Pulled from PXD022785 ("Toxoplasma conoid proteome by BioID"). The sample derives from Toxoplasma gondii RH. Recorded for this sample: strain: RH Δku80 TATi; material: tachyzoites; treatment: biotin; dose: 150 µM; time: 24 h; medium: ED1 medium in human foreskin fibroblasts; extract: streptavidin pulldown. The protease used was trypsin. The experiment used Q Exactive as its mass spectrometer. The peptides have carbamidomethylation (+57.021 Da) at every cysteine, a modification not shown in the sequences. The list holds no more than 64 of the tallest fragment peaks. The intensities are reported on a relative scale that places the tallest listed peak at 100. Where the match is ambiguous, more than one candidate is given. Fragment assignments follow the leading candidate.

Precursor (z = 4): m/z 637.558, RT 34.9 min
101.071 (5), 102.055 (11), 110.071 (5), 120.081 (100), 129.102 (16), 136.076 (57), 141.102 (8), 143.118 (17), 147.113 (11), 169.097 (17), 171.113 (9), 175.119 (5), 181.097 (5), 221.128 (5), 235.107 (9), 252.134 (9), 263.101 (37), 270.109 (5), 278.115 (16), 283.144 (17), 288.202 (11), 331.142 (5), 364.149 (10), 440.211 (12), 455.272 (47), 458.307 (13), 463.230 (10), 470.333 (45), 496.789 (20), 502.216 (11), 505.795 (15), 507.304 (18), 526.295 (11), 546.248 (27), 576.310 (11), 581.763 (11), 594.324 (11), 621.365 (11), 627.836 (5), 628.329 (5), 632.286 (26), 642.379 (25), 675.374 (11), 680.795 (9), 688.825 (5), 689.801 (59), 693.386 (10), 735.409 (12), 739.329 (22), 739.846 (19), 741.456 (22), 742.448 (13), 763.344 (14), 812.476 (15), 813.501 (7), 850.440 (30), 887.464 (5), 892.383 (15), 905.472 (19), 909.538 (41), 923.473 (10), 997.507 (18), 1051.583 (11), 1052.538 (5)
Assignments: 147.113 y1; 763.344 y6; 892.383 y7; 546.248 y9++; 581.763 y10++; 632.286 y11++; 689.801 y12++; 739.329 y13++; 594.324 b5; 693.386 b6; 923.473 b8; 129.102 y1-H2O; 502.216 y8-NH3++; 680.795 y12-H2O++; 463.230 b4-H2O; 576.310 b5-H2O; 675.374 b6-H2O; 905.472 b8-H2O; 1052.538 b9-H2O; 102.055 a1; 101.071 Imm-Q; 110.071 Imm-H; 120.081 Imm-F
Proposed peptides:
* ETLHLVETFVDTAAQEGENCRK [very strong]
Mods: only the fixed ones
Elemental formula: C107H171N31O39S
Calculated monoisotopic mass: 2546.2071 Da
Share of listed intensity explained: 39%
Backbone bonds with an ion: 11 of 21
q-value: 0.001
Protein's organism: Toxoplasma gondii
Observed mass: 2546.203 Da